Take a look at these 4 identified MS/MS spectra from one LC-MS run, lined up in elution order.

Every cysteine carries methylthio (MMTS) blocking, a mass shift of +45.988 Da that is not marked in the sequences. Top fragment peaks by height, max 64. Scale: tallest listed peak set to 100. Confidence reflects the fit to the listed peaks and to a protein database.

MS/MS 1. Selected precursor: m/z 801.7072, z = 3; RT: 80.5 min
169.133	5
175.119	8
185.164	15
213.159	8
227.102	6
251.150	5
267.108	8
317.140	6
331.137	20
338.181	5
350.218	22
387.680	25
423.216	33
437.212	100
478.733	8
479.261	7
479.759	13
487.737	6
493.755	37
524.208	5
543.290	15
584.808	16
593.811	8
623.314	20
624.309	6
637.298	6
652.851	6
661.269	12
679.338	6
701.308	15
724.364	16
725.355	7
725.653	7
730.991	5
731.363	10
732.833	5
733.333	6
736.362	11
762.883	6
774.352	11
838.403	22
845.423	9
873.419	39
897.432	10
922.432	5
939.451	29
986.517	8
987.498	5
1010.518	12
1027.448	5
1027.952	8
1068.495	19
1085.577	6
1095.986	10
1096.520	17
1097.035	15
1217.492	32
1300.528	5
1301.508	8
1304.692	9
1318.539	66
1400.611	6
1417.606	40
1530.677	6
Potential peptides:
  VLHEAEGHIVTCETNTGEVYR (near certain, 99%)
PTMs: only the fixed ones
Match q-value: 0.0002
Peak assignments:
169.133	5 (unassigned)
175.119	8 (y1)
185.164	15 (a2)
213.159	8 (b2)
227.102	6 (unassigned)
251.150	5 (int. LH)
267.108	8 (int. HE)
317.140	6 (unassigned)
331.137	20 (unassigned)
338.181	5 (y2)
350.218	22 (b3)
387.680	25 (unassigned)
423.216	33 (unassigned)
437.212	100 (b8++)
478.733	8 (unassigned)
479.261	7 (b4)
479.759	13 (unassigned)
487.737	6 (unassigned)
493.755	37 (b9++)
524.208	5 (unassigned)
543.290	15 (b10++)
584.808	16 (b11-H2O++)
593.811	8 (b11++)
623.314	20 (y5)
624.309	6 (unassigned)
637.298	6 (unassigned)
652.851	6 (unassigned)
661.269	12 (unassigned)
679.338	6 (b6)
701.308	15 (unassigned)
724.364	16 (y6)
725.355	7 (unassigned)
725.653	7 (unassigned)
730.991	5 (y19+++)
731.363	10 (unassigned)
732.833	5 (b13++)
733.333	6 (b13++ 13C)
736.362	11 (b7)
762.883	6 (unassigned)
774.352	11 (b14-H2O++)
838.403	22 (y7)
845.423	9 (a8)
873.419	39 (b8)
897.432	10 (unassigned)
922.432	5 (y8-NH3)
939.451	29 (y8)
986.517	8 (unassigned)
987.498	5 (unassigned)
1010.518	12 (unassigned)
1027.448	5 (y18++)
1027.952	8 (y18++ 13C)
1068.495	19 (y9)
1085.577	6 (b10)
1095.986	10 (y19++)
1096.520	17 (unassigned)
1097.035	15 (unassigned)
1217.492	32 (y10)
1300.528	5 (y11-H2O)
1301.508	8 (y11-NH3)
1304.692	9 (unassigned)
1318.539	66 (y11)
1400.611	6 (unassigned)
1417.606	40 (y12)
1530.677	6 (y13)

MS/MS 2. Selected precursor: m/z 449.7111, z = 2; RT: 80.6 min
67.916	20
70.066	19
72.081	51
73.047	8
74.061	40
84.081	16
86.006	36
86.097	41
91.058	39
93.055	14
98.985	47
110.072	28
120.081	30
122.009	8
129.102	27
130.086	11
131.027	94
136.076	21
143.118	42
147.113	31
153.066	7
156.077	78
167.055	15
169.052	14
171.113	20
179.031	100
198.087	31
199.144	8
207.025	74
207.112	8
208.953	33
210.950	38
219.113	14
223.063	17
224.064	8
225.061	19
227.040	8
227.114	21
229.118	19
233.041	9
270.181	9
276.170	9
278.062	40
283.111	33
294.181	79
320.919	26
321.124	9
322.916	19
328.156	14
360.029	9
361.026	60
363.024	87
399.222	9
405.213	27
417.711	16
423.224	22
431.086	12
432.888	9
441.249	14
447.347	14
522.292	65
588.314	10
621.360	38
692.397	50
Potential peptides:
  GCAVVEFK (near certain, 99%)
PTMs: only the fixed ones
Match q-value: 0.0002
Peak assignments:
67.916	20 (unassigned)
70.066	19 (unassigned)
72.081	51 (imm(V))
73.047	8 (unassigned)
74.061	40 (unassigned)
84.081	16 (imm(K-NH3))
86.006	36 (unassigned)
86.097	41 (unassigned)
91.058	39 (unassigned)
93.055	14 (unassigned)
98.985	47 (unassigned)
110.072	28 (unassigned)
120.081	30 (imm(F))
122.009	8 (unassigned)
129.102	27 (y1-H2O)
130.086	11 (y1-NH3)
131.027	94 (unassigned)
136.076	21 (unassigned)
143.118	42 (unassigned)
147.113	31 (y1)
153.066	7 (unassigned)
156.077	78 (unassigned)
167.055	15 (unassigned)
169.052	14 (unassigned)
171.113	20 (unassigned)
179.031	100 (a2)
198.087	31 (unassigned)
199.144	8 (unassigned)
207.025	74 (b2)
207.112	8 (unassigned)
208.953	33 (unassigned)
210.950	38 (unassigned)
219.113	14 (unassigned)
223.063	17 (unassigned)
224.064	8 (unassigned)
225.061	19 (unassigned)
227.040	8 (unassigned)
227.114	21 (unassigned)
229.118	19 (unassigned)
233.041	9 (unassigned)
270.181	9 (int. AVV)
276.170	9 (y2-H2O)
278.062	40 (b3)
283.111	33 (unassigned)
294.181	79 (y2)
320.919	26 (unassigned)
321.124	9 (unassigned)
322.916	19 (unassigned)
328.156	14 (unassigned)
360.029	9 (unassigned)
361.026	60 (unassigned)
363.024	87 (unassigned)
399.222	9 (int. AVVE)
405.213	27 (y3-H2O)
417.711	16 (unassigned)
423.224	22 (y3)
431.086	12 (unassigned)
432.888	9 (unassigned)
441.249	14 (unassigned)
447.347	14 (unassigned)
522.292	65 (y4)
588.314	10 (unassigned)
621.360	38 (y5)
692.397	50 (y6)

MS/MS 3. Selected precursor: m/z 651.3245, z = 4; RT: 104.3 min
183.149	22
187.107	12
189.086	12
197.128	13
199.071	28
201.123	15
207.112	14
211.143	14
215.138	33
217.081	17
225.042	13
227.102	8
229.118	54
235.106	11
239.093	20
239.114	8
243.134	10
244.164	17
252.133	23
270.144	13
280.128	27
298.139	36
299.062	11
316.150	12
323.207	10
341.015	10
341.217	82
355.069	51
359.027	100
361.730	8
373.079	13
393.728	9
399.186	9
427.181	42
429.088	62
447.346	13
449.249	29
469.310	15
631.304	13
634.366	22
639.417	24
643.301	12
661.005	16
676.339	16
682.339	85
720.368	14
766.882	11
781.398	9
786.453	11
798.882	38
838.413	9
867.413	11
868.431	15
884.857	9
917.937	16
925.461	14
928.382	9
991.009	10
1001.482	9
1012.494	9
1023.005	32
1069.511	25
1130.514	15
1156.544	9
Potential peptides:
  ESVELPLTHPEYYEEM[+15.9949]GIKPPK (near certain, 99%)
PTMs: oxidation on M16
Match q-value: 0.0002
Peak assignments:
183.149	22 (unassigned)
187.107	12 (unassigned)
189.086	12 (a2)
197.128	13 (unassigned)
199.071	28 (b2-H2O)
201.123	15 (unassigned)
207.112	14 (unassigned)
211.143	14 (unassigned)
215.138	33 (unassigned)
217.081	17 (b2)
225.042	13 (unassigned)
227.102	8 (unassigned)
229.118	54 (unassigned)
235.106	11 (unassigned)
239.093	20 (unassigned)
239.114	8 (unassigned)
243.134	10 (unassigned)
244.164	17 (y2)
252.133	23 (unassigned)
270.144	13 (unassigned)
280.128	27 (unassigned)
298.139	36 (b3-H2O)
299.062	11 (unassigned)
316.150	12 (b3)
323.207	10 (y3-H2O)
341.015	10 (unassigned)
341.217	82 (y3)
355.069	51 (unassigned)
359.027	100 (unassigned)
361.730	8 (y7-CH4SO++)
373.079	13 (unassigned)
393.728	9 (y7++)
399.186	9 (unassigned)
427.181	42 (b4-H2O)
429.088	62 (unassigned)
447.346	13 (unassigned)
449.249	29 (y8-H2O++)
469.310	15 (y4)
631.304	13 (unassigned)
634.366	22 (unassigned)
639.417	24 (y6)
643.301	12 (unassigned)
661.005	16 (unassigned)
676.339	16 (unassigned)
682.339	85 (y17+++)
720.368	14 (unassigned)
766.882	11 (y13-CH4SO++)
781.398	9 (unassigned)
786.453	11 (y7)
798.882	38 (y13++)
838.413	9 (unassigned)
867.413	11 (y14++)
868.431	15 (unassigned)
884.857	9 (unassigned)
917.937	16 (y15++)
925.461	14 (unassigned)
928.382	9 (unassigned)
991.009	10 (y17-CH4SO++)
1001.482	9 (unassigned)
1012.494	9 (unassigned)
1023.005	32 (y17++)
1069.511	25 (unassigned)
1130.514	15 (unassigned)
1156.544	9 (unassigned)

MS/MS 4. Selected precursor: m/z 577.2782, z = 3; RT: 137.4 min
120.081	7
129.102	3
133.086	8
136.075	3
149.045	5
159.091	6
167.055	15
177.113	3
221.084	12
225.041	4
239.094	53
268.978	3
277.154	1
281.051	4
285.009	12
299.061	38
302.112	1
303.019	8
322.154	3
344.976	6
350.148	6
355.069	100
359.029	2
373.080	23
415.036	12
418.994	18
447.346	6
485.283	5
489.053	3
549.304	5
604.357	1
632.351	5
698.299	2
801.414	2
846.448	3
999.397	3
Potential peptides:
  RSIQFVDWCPTGFK (very likely, 90%)
PTMs: only the fixed ones
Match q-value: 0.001
Peak assignments:
120.081	7 (imm(F))
129.102	3 (y1-H2O)
133.086	8 (unassigned)
136.075	3 (unassigned)
149.045	5 (unassigned)
159.091	6 (imm(W))
167.055	15 (unassigned)
177.113	3 (unassigned)
221.084	12 (unassigned)
225.041	4 (unassigned)
239.094	53 (unassigned)
268.978	3 (unassigned)
277.154	1 (y2-NH3)
281.051	4 (unassigned)
285.009	12 (unassigned)
299.061	38 (unassigned)
302.112	1 (unassigned)
303.019	8 (unassigned)
322.154	3 (unassigned)
344.976	6 (unassigned)
350.148	6 (unassigned)
355.069	100 (unassigned)
359.029	2 (unassigned)
373.080	23 (unassigned)
415.036	12 (unassigned)
418.994	18 (unassigned)
447.346	6 (unassigned)
485.283	5 (b4)
489.053	3 (unassigned)
549.304	5 (y5)
604.357	1 (a5)
632.351	5 (b5)
698.299	2 (y6)
801.414	2 (unassigned)
846.448	3 (b7)
999.397	3 (y8)

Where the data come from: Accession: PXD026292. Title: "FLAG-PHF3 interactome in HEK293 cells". Organism: Homo sapiens. The sample: strain: HEK293T; material: cells (anti-FLAG immunoprecipitate); time: 48 h after transfection; extract: glycine eluate, trypsin digest. Digestion: trypsin. For these measurements the instrument was Q Exactive and fragmentation was done by HCD.